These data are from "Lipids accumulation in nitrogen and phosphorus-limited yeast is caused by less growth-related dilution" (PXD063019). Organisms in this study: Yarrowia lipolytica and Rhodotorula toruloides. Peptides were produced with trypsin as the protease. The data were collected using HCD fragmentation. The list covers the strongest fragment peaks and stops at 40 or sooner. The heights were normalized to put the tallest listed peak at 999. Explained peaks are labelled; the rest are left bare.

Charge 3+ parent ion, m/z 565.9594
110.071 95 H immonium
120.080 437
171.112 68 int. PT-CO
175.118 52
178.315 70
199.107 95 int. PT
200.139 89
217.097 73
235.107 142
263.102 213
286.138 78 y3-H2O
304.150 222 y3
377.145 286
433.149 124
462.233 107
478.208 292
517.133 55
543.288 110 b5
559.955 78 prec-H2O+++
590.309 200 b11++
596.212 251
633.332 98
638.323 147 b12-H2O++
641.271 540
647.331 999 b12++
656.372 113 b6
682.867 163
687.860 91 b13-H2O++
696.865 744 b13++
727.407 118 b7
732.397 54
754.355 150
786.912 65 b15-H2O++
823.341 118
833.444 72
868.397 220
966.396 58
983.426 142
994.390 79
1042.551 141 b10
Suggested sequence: RLDGTLATVDHNVPTS, probability 90%
PTMs: none
Molecular formula: C71H118N22O26
Calculated monoisotopic mass: 1694.8588 Da
Precursor error: -1.4 ppm
Precursor neutral mass: 1694.856 Da
Order taken from the database: R1-T5, T8-D10, P14-S16